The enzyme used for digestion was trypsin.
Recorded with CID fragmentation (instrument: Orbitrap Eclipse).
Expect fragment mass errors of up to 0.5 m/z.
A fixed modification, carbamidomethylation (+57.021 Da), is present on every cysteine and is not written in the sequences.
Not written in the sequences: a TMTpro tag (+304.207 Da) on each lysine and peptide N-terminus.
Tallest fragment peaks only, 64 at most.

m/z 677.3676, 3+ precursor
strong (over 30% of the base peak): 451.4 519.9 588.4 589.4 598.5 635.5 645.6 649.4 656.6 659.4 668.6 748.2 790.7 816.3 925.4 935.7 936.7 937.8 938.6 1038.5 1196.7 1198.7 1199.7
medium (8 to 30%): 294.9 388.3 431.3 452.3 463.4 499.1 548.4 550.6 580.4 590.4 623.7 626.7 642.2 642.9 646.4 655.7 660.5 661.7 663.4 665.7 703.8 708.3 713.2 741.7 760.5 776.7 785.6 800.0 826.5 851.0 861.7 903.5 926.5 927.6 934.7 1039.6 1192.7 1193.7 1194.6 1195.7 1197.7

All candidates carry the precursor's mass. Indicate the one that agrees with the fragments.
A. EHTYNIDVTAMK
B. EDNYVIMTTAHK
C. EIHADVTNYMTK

B, sequence EDNYVIMTTAHK. Ion types: b and y; matched: 5 for A, 13 for B and 3 for C.

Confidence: very strong, 99%
Peak assignments:
294.9,y2^2+
431.3,y5^2+
451.4,y1
452.3,y1 M+1
519.9,b6^2+
588.4,y2
589.4,y2 M+1
659.4,y3
660.5,y3 M+1
663.4,b3
741.7,y10^2+
760.5,y4
790.7,b11^2+
826.5,b4
861.7,y5
925.4,b5
926.5,b5 M+1
1038.5,b6
1039.6,b6 M+1